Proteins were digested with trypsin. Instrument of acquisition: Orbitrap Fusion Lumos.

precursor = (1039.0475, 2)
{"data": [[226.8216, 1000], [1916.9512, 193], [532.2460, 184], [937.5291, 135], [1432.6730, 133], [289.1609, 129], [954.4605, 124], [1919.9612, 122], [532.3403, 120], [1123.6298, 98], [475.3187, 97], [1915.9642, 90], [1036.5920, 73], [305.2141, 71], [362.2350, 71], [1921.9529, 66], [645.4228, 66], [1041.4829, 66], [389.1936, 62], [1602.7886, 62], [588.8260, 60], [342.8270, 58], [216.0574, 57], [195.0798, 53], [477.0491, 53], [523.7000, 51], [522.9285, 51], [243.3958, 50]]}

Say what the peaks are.
289.1609 y2 +NR; 532.2460 y4 +QD; 954.4605 y8; 1432.6730 y12; 362.2350 b1 +(+304.21)-G; 475.3187 b2 +I; 532.3403 b3 +G; 645.4228 b4 +I; 937.5291 b6 +YE; 1036.5920 b7 +V; 1123.6298 b8 +S; 305.2141 tag ion

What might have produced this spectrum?
(+304.21)-GIGIYEVSPPLDQDNR
Probability: 0.99

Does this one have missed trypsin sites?
Zero missed sites.